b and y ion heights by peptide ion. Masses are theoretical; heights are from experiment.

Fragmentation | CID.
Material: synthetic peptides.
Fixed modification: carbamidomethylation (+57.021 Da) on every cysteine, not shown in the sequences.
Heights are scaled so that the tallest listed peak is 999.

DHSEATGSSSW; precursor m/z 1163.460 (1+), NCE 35
340.125 31 b3
379.161 10 y3
466.193 21 y4
469.168 210 b4
523.215 73 y5
540.205 519 b5
624.262 252 y6
641.253 628 b6
695.299 301 y7
698.274 408 b7
785.306 999 b8
824.342 172 y8
872.338 700 b9
911.374 487 y9
959.370 997 b10
1048.433 720 y10

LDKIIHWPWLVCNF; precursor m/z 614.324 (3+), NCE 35
179.110 1 b3^2
229.118 9 b2
280.129 57 y2
292.194 2 b5^2
357.213 4 b3
360.724 4 b6^2
440.160 170 y3
453.763 17 b7^2
470.297 6 b4
502.290 13 b8^2
539.228 47 y4
583.381 26 b5
595.329 101 b9^2
629.795 5 y9^2
651.872 240 b10^2
652.312 240 y5
686.337 4 y10^2
701.406 941 b11^2
720.440 14 b6
781.421 510 b12^2
806.927 22 y12^2
838.392 999 y6
838.443 999 b13^2
864.440 6 y13^2
906.520 13 b7
935.444 5 y7
1003.572 2 b8
1121.524 2 y8
1189.652 3 b9
1302.736 2 b10
1401.804 2 b11

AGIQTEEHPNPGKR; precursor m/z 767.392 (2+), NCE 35
242.150 16 b3
303.214 10 y2
360.235 17 y3
370.208 18 b4
403.225 13 y7^2
457.288 250 y4
467.746 11 y8^2
471.256 22 b5
482.230 4 b9^2
532.268 7 y9^2
539.252 4 b10^2
571.331 55 y5
582.791 98 y10^2
587.778 3 b11^2
600.299 27 b6
616.289 10 b12^2
646.821 87 y11^2
668.384 999 y6
680.336 7 b13^2
703.363 169 y12^2
729.341 56 b7
731.873 34 y13^2
805.443 480 y7
866.400 560 b8
934.485 211 y8
963.453 28 b9
1063.528 121 y9
1077.496 208 b10
1164.576 144 y10
1174.549 12 b11
1231.570 14 b12
1292.634 26 y11
1359.665 186 b13
1405.718 3 y12
1462.740 1 y13

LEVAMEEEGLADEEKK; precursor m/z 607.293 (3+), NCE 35
243.134 93 b2
267.150 1 y4^2
275.208 4 y2
342.202 18 b3
360.182 1 y6^2
404.250 1 y3
413.239 7 b4
416.724 1 y7^2
445.235 3 y8^2
509.756 2 y9^2
533.293 5 y4
544.280 4 b5
574.278 7 y10^2
638.799 25 y11^2
648.320 3 y5
673.323 2 b6
704.319 86 y12^2
719.357 4 y6
739.838 287 y13^2
789.372 999 y14^2
802.365 2 b7
832.441 1 y7
837.382 1 b15^2
853.893 57 y15^2
889.463 3 y8
931.408 1 b8
988.429 2 b9
1018.505 2 y9
1101.513 1 b10
1147.548 1 y10
1172.550 1 b11
1287.577 1 b12
1416.620 1 b13

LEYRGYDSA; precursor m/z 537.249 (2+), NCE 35
177.087 132 y2
243.134 385 b2
292.114 65 y3
310.164 1 b5^2
391.695 12 b6^2
406.197 23 b3
416.185 15 y7^2
449.209 157 b7^2
455.177 15 y4
480.707 25 y8^2
492.725 999 b8^2
512.199 77 y5
562.298 142 b4
619.320 48 b5
668.300 71 y6
782.383 342 b6
831.363 957 y7
897.410 593 b7
960.406 53 y8
984.442 84 b8

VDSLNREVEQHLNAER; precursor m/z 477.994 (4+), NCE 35
175.119 3 y1
188.103 2 y3^2
215.103 63 b2
245.124 1 y4^2
247.133 1 y6^3
301.666 6 y5^2
302.135 8 b3
304.162 3 y2
332.833 1 y8^3
343.185 2 b6^2
365.856 3 y9^3
370.196 9 y6^2
375.199 6 y3
408.870 2 y10^3
415.219 4 b4
434.225 29 y7^2
457.241 13 b8^2
460.904 22 y11^3
474.244 1 b12^3
489.242 28 y4
498.746 60 y8^2
498.918 60 y12^3
529.262 3 b5
535.938 1 b14^3
536.613 63 y13^3
548.281 27 y9^2
565.624 999 y14^3
578.952 4 b15^3
602.326 13 y5
612.802 12 y10^2
654.321 7 b11^2
685.363 1 b6
690.853 1 y11^2
739.385 2 y6
747.874 1 y12^2
803.403 1 b14^2
804.416 1 y13^2
814.405 2 b7
867.443 1 y7
913.474 1 b8
1042.516 1 b9
1170.575 1 b10

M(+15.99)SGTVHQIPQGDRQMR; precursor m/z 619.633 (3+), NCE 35
175.119 6 y1
235.075 44 b2
292.096 18 b3
295.663 175 y4^2
306.159 3 y2
315.139 26 b6^2
353.177 9 y5^2
379.169 16 b7^2
381.687 20 y6^2
393.144 36 b4
434.218 42 y3
445.717 19 y7^2
484.237 1 b9^2
494.243 330 y8^2
548.266 37 b10^2
550.785 216 y9^2
590.319 82 y4
614.814 19 y10^2
629.271 43 b6
634.290 10 b12^2
683.344 999 y11^2
705.346 21 y5
712.341 34 b13^2
732.878 390 y12^2
757.330 47 b7
762.368 9 y6
776.370 25 b14^2
783.402 187 y13^2
811.913 518 y14^2
841.891 65 b15^2
855.429 213 y15^2
870.414 68 b8
890.426 9 y7
967.467 3 b9
987.479 14 y8
1095.525 2 b10
1100.563 4 y9
1267.574 27 b12

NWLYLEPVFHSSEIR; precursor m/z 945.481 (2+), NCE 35
288.203 23 y2
301.130 51 b2
414.214 177 b3
417.246 5 y3
504.278 19 y4
536.283 17 y9^2
577.277 62 b4
591.310 72 y5
600.804 6 y10^2
650.330 2 b10^2
657.346 13 y11^2
690.361 57 b5
728.369 99 y6
737.362 4 b12^2
738.878 60 y12^2
795.420 168 y13^2
819.404 77 b6
858.425 6 b14^2
875.437 99 y7
888.459 43 y14^2
916.456 9 b7
974.505 20 y8
1015.525 13 b8
1071.558 999 y9
1162.593 20 b9
1200.601 359 y10
1299.652 41 b10
1313.685 257 y11
1386.684 14 b11
1473.716 4 b12
1476.748 186 y12
1589.832 36 y13
1602.759 34 b13
1715.843 17 b14
1775.911 1 y14